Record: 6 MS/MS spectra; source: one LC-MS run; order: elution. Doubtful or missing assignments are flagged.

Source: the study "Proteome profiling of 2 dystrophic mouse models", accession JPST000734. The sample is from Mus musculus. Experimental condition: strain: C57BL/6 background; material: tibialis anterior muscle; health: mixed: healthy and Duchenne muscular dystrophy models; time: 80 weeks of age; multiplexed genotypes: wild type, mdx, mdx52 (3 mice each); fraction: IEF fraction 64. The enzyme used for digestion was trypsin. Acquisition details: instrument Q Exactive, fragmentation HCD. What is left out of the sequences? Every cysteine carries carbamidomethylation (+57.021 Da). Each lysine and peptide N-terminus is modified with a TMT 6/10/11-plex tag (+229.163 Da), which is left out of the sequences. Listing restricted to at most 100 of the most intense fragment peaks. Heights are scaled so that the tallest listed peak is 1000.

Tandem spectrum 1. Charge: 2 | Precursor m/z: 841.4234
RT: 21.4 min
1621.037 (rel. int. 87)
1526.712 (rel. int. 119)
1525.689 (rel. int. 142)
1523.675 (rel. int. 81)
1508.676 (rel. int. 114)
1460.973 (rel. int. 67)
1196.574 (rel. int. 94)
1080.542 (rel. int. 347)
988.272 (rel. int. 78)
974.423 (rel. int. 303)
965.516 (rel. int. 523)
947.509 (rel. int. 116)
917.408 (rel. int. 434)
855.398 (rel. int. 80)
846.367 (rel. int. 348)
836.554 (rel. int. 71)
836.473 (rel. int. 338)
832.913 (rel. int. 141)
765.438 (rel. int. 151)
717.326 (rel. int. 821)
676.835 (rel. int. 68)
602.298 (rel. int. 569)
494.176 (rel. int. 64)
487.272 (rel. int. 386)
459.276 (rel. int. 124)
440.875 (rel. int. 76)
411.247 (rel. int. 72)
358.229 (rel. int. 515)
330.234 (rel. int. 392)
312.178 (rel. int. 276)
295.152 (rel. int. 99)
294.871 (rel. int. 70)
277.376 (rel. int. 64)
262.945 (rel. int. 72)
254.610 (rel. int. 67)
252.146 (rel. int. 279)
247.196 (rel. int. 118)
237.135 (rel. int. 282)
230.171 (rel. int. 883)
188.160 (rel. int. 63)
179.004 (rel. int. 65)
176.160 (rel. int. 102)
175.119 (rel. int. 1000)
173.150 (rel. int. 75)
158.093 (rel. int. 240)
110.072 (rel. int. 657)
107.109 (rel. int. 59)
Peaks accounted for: [(175.119, "y(1) +R"), (312.178, "y(2) +H"), (411.247, "y(3) +V"), (765.438, "y(7)"), (836.473, "y(8) +A"), (965.516, "y(9) +E"), (1080.542, "y(10) +D"), (358.229, "b(1) +Q"), (487.272, "b(2) +E"), (602.298, "b(3) +D"), (717.326, "b(4) +D"), (846.367, "b(5) +E"), (917.408, "b(6) +A"), (974.423, "b(7) +G"), (158.093, "y(1)-17"), (295.152, "y(2)-17"), (947.509, "y(9)-18"), (330.234, "a(1)"), (459.276, "a(2)"), (832.913, "precursor-17^2"), (237.135, "internal-VH"), (110.072, "immonium H"), (230.171, "tag ion")]
Best hit: QEDDEAGPSIVHR (75%); or other (25%)

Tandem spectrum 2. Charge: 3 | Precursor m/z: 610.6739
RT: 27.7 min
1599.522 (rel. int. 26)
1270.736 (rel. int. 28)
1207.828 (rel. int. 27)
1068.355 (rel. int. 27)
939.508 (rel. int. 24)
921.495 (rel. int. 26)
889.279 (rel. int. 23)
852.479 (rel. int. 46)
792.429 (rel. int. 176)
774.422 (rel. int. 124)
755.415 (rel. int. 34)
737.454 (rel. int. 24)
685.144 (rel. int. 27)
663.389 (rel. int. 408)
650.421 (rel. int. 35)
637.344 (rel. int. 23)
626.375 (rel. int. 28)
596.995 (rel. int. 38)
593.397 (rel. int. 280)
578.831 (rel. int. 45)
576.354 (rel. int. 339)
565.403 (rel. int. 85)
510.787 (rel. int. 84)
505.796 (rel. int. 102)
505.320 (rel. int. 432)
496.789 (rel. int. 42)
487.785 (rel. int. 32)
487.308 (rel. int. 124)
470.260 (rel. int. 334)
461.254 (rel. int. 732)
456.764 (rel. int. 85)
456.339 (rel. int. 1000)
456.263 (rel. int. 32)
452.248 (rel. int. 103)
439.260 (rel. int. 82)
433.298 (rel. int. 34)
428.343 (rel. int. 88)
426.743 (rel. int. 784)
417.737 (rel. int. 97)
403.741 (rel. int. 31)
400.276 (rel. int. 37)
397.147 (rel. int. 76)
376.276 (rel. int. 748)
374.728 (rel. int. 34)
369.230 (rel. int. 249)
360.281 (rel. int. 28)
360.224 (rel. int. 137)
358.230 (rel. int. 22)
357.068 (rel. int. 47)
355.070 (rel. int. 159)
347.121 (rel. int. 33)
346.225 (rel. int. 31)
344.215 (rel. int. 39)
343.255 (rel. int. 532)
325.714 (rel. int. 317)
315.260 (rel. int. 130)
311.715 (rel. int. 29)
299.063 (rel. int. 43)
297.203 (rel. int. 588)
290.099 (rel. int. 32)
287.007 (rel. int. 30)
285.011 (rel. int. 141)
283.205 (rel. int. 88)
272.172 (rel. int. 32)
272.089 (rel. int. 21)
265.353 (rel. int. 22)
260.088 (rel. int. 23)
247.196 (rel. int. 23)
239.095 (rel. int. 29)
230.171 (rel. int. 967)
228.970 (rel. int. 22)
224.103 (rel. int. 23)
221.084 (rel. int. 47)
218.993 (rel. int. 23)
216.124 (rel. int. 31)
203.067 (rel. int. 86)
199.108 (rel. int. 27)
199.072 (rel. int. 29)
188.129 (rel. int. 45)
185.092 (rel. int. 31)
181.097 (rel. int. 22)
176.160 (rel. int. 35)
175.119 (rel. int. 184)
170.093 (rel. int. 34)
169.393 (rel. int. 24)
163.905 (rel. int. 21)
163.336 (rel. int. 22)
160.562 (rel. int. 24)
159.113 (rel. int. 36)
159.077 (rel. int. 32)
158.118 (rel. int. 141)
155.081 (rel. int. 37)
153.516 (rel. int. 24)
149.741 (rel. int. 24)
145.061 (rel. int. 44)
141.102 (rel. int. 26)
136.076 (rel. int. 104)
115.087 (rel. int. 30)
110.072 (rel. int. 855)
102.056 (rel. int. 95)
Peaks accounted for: [(376.276, "y(1) +K"), (505.320, "y(2) +E"), (576.354, "y(3) +A"), (663.389, "y(4) +S"), (792.429, "y(5) +E"), (343.255, "b(1) +I"), (456.339, "b(2) +I"), (593.397, "b(3) +H"), (297.203, "b(3)^2"), (650.421, "b(4) +G"), (325.714, "b(4)^2"), (737.454, "b(5) +S"), (369.230, "b(5)^2"), (852.479, "b(6) +D"), (426.743, "b(6)^2"), (939.508, "b(7) +S"), (470.260, "b(7)^2"), (487.308, "y(2)-18"), (774.422, "y(5)-18"), (360.224, "b(5)-18^2"), (417.737, "b(6)-18^2"), (921.495, "b(7)-18"), (461.254, "b(7)-18^2"), (510.787, "b(8)-18^2"), (315.260, "a(1)"), (428.343, "a(2)"), (565.403, "a(3)"), (145.061, "internal-GS"), (159.077, "internal-SA"), (203.067, "internal-SD"), (260.088, "internal-GSD"), (272.089, "internal-SDS-18"), (290.099, "internal-SDS"), (347.121, "internal-GSDS"), (397.147, "internal-HGSD"), (102.056, "immonium E"), (110.072, "immonium H"), (230.171, "tag ion")]
Best hit: IIHGSDSVESAEK (99%)

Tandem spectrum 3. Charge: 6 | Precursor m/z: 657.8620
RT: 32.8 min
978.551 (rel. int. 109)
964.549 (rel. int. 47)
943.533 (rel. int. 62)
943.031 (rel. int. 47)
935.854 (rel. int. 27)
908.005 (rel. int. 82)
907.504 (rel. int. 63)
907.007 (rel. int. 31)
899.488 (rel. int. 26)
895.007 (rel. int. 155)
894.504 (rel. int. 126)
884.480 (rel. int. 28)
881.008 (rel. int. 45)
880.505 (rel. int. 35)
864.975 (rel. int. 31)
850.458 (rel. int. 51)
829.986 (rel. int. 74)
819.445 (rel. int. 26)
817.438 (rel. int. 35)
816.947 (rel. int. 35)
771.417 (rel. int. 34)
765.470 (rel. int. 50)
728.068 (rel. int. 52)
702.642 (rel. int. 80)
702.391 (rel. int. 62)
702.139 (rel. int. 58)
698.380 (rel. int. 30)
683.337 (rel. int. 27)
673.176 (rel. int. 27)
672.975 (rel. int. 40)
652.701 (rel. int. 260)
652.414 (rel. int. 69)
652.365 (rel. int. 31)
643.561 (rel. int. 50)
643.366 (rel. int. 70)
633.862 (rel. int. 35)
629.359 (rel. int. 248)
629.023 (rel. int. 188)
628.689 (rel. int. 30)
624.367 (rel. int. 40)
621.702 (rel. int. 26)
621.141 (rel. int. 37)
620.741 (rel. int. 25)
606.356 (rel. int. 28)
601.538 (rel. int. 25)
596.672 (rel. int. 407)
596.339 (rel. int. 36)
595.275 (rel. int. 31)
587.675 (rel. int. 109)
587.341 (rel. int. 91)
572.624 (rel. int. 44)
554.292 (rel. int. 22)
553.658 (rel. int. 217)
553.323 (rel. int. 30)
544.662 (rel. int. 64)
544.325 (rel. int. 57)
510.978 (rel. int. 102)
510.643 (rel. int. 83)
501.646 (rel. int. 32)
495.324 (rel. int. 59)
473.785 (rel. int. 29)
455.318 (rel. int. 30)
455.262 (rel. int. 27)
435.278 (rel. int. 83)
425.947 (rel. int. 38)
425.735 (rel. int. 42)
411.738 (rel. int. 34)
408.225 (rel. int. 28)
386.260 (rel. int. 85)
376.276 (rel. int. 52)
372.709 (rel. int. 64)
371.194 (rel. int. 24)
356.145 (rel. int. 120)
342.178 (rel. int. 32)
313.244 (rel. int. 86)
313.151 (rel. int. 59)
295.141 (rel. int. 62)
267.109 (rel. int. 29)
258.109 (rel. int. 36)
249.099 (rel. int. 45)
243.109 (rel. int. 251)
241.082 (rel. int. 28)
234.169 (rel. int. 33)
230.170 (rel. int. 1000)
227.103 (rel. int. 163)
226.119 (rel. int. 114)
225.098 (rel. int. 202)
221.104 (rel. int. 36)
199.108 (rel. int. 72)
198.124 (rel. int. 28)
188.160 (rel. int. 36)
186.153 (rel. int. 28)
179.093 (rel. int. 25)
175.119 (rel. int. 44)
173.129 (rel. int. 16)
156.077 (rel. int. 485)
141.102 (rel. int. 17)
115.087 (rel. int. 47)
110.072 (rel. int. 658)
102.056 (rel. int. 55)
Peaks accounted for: [(156.077, "y(1) +H"), (243.109, "y(2) +S"), (342.178, "y(3) +V"), (455.262, "y(4) +L"), (473.785, "b(4)^2"), (652.414, "b(5)^2 +K"), (435.278, "b(5)^3"), (510.643, "b(7)^3 +PE"), (829.986, "b(8)^2 +E"), (553.658, "b(8)^3"), (894.504, "b(9)^2 +E"), (596.672, "b(9)^3"), (943.031, "b(10)^2 +P"), (629.023, "b(10)^3"), (978.551, "b(11)^2 +A"), (652.701, "b(11)^3"), (728.068, "b(13)^3 +PE"), (935.854, "b(16)^3 +EHK"), (225.098, "y(2)-18"), (198.124, "internal-PQ-28"), (199.108, "internal-PE-28"), (226.119, "internal-PQ"), (227.103, "internal-PE"), (249.099, "internal-EH-18"), (258.109, "internal-QE"), (267.109, "internal-EH"), (295.141, "internal-PQS-18"), (313.151, "internal-PQS"), (356.145, "internal-PEE"), (371.194, "internal-LQE"), (455.318, "internal-KP"), (495.324, "internal-HK"), (554.292, "internal-PQSLQ"), (606.356, "internal-EHK-18"), (624.367, "internal-EHK"), (683.337, "internal-PQSLQE"), (850.458, "internal-PEEHK"), (102.056, "immonium E"), (110.072, "immonium H"), (230.170, "tag ion"), (510.978, "b(7)^3 iso1"), (629.359, "b(10)^3 iso1"), (895.007, "b(9)^2 iso1"), (943.533, "b(10)^2 iso1")]
Best hit: KTEEKPEEEPAPEEHKPQSLQELVSH (99%)

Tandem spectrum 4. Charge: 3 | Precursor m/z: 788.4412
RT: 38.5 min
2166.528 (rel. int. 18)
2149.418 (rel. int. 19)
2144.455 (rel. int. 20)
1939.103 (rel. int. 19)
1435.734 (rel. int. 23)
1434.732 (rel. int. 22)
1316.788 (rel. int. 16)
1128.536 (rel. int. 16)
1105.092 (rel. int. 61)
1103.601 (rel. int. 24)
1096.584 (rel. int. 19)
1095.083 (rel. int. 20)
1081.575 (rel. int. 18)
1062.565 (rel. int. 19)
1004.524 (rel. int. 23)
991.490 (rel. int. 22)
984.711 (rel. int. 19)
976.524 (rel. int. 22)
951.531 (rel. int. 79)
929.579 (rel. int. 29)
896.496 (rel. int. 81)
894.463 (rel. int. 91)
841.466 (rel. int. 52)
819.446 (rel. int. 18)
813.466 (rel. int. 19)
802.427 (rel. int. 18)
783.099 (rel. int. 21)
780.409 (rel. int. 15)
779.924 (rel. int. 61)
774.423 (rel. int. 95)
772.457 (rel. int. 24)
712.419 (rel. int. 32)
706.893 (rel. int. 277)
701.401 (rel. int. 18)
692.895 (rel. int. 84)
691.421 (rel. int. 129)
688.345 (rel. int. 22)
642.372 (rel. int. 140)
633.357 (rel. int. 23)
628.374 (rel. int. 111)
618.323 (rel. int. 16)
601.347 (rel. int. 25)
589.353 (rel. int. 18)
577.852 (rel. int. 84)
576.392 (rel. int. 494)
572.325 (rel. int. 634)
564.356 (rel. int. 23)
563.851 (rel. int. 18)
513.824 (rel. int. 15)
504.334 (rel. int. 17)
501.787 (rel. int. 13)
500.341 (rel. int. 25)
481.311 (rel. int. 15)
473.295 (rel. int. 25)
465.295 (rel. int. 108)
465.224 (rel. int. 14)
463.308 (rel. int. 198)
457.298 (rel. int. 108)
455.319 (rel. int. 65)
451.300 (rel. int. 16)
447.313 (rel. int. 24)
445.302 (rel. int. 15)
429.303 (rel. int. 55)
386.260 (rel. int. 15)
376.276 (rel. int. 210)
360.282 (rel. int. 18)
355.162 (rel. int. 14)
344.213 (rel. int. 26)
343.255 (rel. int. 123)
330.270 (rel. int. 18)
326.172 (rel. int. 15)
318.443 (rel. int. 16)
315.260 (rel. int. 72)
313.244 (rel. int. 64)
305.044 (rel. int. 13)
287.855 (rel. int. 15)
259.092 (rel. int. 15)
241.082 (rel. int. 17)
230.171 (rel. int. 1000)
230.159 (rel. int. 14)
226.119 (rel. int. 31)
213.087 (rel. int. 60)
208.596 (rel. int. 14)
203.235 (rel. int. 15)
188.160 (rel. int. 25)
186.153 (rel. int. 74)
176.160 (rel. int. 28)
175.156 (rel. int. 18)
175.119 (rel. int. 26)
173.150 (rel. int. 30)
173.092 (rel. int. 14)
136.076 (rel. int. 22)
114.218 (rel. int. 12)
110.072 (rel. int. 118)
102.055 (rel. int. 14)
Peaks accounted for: [(376.276, "y(1) +K"), (463.308, "y(2) +S"), (576.392, "y(3) +L"), (691.421, "y(4) +D"), (951.531, "y(6) +YP"), (1434.732, "y(10)"), (896.496, "y(11)^2 +K"), (343.255, "b(1) +L"), (457.298, "b(2) +N"), (572.325, "b(3) +D"), (929.579, "b(4) +K"), (465.295, "b(4)^2"), (513.824, "b(5)^2 +P"), (577.852, "b(6)^2 +Q"), (642.372, "b(7)^2 +E"), (706.893, "b(8)^2 +E"), (894.463, "b(11)^2 +YPD"), (445.302, "y(2)-18"), (1062.565, "y(7)-18"), (315.260, "a(1)"), (429.303, "a(2)"), (213.087, "internal-PD"), (226.119, "internal-PQ"), (241.082, "internal-EE-18"), (259.092, "internal-EE"), (326.172, "internal-PDL"), (355.162, "internal-PQE"), (455.319, "internal-KP"), (473.295, "internal-DK"), (712.419, "internal-KPQE"), (102.055, "immonium E"), (136.076, "immonium Y"), (230.171, "tag ion"), (1435.734, "y(10) iso1")]
Best hit: LNDKPQEEYPDLSK (75%); or other (25%)

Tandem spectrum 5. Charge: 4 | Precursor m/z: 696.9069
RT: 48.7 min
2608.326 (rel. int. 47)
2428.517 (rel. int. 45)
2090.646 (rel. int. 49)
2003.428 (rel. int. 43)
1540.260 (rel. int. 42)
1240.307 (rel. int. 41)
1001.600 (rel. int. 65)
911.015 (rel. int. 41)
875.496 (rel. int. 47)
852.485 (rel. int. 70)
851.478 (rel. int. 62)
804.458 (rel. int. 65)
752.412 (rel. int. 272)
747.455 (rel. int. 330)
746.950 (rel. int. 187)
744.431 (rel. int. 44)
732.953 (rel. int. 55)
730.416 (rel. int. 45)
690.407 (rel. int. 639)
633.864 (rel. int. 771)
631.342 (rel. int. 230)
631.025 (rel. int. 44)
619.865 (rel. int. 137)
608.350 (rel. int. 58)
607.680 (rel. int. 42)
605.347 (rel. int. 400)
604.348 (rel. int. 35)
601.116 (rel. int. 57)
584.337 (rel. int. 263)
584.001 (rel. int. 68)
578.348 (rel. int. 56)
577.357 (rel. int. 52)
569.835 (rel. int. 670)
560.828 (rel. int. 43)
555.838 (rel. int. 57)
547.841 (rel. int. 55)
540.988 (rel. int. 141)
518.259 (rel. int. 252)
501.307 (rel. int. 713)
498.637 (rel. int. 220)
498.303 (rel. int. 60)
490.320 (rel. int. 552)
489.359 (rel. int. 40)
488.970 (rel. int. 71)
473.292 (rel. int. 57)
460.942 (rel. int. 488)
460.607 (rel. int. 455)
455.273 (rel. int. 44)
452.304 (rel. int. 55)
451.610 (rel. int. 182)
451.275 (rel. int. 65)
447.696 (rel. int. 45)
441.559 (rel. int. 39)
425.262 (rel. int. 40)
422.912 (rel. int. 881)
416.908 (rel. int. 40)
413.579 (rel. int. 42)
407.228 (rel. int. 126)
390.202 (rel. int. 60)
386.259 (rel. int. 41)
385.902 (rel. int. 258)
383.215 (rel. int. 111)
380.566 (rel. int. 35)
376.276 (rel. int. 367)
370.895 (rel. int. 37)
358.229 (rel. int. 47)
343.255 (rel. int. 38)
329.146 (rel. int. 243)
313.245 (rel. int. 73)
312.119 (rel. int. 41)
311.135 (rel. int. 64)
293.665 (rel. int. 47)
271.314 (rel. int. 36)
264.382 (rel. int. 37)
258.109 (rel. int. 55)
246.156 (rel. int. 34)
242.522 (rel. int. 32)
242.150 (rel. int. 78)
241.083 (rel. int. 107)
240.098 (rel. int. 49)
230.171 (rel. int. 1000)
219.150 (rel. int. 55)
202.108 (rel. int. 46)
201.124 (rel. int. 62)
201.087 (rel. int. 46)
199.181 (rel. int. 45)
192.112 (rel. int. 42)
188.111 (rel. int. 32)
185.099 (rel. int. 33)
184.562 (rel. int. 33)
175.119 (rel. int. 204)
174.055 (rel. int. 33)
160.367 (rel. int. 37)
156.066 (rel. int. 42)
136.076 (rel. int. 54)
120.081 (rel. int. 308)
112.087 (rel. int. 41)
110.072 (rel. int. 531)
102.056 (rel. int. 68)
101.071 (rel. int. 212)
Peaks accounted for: [(376.276, "y(1) +K"), (490.320, "y(2) +N"), (605.347, "y(3) +D"), (752.412, "y(4) +F"), (851.478, "y(5) +V"), (1001.600, "b(5)"), (501.307, "b(5)^2"), (569.835, "b(6)^2 +H"), (633.864, "b(7)^2 +Q"), (422.912, "b(7)^3"), (690.407, "b(8)^2 +L"), (460.607, "b(8)^3"), (746.950, "b(9)^2 +I"), (498.303, "b(9)^3"), (540.988, "b(10)^3 +Q"), (875.496, "b(11)^2 +E"), (584.001, "b(11)^3"), (911.015, "b(12)^2 +A"), (607.680, "b(12)^3"), (473.292, "y(2)-17"), (560.828, "b(6)-18^2"), (201.087, "internal-EA"), (240.098, "internal-QE-18"), (242.150, "internal-QL"), (258.109, "internal-QE"), (311.135, "internal-QEA-18"), (329.146, "internal-QEA"), (101.071, "immonium Q"), (102.056, "immonium E"), (110.072, "immonium H"), (120.081, "immonium F"), (230.171, "tag ion"), (460.942, "b(8)^3 iso1"), (747.455, "b(9)^2 iso1")]
Best hit: KLEGDHQLIQEALVFDNK (98%)

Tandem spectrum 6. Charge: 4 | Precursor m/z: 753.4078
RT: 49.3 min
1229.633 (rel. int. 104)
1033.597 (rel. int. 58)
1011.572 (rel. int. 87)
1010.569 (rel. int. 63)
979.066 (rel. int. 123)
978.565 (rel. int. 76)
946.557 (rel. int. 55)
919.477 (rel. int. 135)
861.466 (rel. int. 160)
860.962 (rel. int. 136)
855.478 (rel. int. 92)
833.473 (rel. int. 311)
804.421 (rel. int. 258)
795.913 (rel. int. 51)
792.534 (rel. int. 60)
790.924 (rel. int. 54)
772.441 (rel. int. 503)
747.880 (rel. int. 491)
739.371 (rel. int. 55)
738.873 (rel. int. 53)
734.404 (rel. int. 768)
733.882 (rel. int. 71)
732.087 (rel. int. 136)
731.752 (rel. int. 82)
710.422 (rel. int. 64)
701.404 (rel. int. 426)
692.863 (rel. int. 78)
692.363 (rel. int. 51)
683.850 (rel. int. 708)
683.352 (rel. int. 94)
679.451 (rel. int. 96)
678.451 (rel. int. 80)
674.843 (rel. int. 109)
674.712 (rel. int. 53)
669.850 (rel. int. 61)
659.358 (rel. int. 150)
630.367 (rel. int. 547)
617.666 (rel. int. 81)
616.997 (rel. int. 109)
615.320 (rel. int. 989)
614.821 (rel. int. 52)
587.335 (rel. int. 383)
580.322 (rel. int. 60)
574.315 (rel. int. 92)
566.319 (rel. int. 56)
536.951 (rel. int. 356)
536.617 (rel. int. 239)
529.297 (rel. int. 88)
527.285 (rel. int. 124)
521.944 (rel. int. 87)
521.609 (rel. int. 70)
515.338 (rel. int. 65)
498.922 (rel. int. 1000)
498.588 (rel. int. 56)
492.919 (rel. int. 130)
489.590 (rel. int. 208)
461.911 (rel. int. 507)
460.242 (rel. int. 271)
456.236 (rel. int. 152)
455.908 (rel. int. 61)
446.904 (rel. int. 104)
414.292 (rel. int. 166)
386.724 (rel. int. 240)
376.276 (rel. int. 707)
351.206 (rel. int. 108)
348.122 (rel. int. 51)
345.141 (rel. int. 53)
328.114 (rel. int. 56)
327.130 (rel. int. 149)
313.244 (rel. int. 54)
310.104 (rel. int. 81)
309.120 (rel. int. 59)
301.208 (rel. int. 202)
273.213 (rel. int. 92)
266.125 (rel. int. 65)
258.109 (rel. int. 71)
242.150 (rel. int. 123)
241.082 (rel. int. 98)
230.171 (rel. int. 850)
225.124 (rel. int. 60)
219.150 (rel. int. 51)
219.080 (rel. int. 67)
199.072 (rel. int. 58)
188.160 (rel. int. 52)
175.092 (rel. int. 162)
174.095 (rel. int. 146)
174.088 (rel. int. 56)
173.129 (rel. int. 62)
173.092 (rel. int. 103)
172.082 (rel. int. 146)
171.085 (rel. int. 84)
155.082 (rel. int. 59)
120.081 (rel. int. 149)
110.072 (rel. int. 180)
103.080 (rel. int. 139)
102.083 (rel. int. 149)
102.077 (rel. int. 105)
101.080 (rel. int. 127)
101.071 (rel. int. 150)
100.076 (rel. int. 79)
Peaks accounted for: [(376.276, "y(1) +K"), (587.335, "y(3) +D(-18.01)N"), (734.404, "y(4) +F"), (833.473, "y(5) +V"), (946.557, "y(6) +L"), (1033.597, "y(7) +S"), (659.358, "b(4)"), (529.297, "b(7)^2 +RLE"), (1229.633, "b(9) +GD"), (615.320, "b(9)^2"), (683.850, "b(10)^2 +H"), (456.236, "b(10)^3"), (747.880, "b(11)^2 +Q"), (498.922, "b(11)^3"), (804.421, "b(12)^2 +L"), (536.617, "b(12)^3"), (860.962, "b(13)^2 +L"), (574.315, "b(13)^3"), (616.997, "b(14)^3 +Q"), (674.843, "b(10)-18^2"), (738.873, "b(11)-18^2"), (739.371, "b(11)-17^2"), (795.913, "b(12)-17^2"), (242.150, "internal-QL"), (258.109, "internal-QE"), (266.125, "internal-HQ"), (327.130, "internal-QES-18"), (345.141, "internal-QES"), (101.071, "immonium Q"), (110.072, "immonium H"), (120.081, "immonium F"), (230.171, "tag ion"), (536.951, "b(12)^3 iso1"), (861.466, "b(13)^2 iso1")]
Best hit: SNIDRLEGDHQLLQESLVFD(-18.01)NK (85%); or other (15%)